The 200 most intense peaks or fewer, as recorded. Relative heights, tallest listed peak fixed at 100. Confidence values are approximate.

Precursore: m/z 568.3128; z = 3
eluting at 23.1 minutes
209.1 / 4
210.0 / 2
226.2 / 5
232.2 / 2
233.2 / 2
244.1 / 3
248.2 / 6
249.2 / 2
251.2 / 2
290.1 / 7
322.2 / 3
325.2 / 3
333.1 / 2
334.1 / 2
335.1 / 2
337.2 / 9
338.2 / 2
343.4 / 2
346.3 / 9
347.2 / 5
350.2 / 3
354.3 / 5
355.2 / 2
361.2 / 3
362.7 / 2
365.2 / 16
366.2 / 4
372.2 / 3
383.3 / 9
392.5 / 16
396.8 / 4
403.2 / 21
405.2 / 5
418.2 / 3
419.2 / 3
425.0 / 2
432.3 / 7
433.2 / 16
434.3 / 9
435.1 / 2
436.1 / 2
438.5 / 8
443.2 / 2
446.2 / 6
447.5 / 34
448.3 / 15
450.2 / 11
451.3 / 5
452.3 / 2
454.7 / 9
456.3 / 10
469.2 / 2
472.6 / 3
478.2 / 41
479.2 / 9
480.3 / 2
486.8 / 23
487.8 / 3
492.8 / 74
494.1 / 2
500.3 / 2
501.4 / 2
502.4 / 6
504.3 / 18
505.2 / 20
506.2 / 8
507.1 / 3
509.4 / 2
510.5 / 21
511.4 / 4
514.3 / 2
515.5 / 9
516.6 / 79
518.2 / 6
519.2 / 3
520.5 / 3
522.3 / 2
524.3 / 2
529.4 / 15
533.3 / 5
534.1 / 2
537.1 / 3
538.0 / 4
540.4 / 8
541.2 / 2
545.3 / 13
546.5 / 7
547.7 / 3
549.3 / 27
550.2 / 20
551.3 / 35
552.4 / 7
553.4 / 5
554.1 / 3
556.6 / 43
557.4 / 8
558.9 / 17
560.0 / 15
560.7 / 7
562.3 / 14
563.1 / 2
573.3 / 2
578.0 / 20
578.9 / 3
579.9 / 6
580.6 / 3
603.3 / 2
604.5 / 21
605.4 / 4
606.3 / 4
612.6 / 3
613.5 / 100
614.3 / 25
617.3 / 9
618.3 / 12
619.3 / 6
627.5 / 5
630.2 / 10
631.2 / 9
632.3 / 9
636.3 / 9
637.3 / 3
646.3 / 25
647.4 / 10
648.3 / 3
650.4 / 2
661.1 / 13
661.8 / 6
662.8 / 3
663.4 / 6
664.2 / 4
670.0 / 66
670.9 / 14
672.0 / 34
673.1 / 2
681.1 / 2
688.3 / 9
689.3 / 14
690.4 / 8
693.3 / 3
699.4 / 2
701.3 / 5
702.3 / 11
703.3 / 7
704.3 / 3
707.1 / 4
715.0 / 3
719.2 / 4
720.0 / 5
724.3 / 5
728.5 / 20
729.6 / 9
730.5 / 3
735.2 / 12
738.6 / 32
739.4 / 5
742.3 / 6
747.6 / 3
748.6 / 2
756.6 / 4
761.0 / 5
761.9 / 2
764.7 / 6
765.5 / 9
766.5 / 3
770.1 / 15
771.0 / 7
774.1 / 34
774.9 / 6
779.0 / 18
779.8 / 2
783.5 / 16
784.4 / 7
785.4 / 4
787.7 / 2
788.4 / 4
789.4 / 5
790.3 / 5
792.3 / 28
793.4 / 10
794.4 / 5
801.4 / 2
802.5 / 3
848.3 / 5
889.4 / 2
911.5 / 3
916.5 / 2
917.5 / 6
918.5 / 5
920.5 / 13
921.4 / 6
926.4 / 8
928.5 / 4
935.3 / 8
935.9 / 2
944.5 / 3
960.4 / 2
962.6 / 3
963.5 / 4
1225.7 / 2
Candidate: GVAHIAGGEQHTLALTK (high, 99%)
Modified residues: none | Backbone bonds with an ion: 14 of 16 | Protein: RCC1-like domain-containing protein (CHLRE_12g498450v5, A8JGJ7) | Observed mass: 1701.917 Da | Stretches of unproven order: G1-V2, G8-E9
Interpreted peaks:
y3: 361.2
b4: 365.2
b4 iso1: 366.2
y7^2: 392.5
y8^2: 456.3
b5: 478.2
b5 iso1: 479.2
y14^3: 492.8
y15^3: 516.6
b11^2: 529.4
y5: 545.3
b6 or y10^2: 549.3
precursor-H2O^3: 562.3
y11^2: 578.0
b7: 606.3
y12^2: 613.5
b13^2: 636.3
y6: 646.3
y6 iso1: 647.4
y13^2: 670.0
b14^2: 672.0
b15^2: 728.5
y14^2: 738.6
b16-H2O^2: 770.1
y15^2: 774.1
b16^2: 779.0
y7: 783.5
y7 iso1: 784.4
b9: 792.3
b9 iso1: 793.4
y8: 911.5
b10: 920.5
b10 iso1: 921.4
y12: 1225.7

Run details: Source organism: Chlamydomonas reinhardtii. Sample details: run type: fraction series; material: whole cells; fraction: 50. Proteins were digested with trypsin. Fragmentation type: CID. Expect fragment mass errors of up to 0.5 m/z.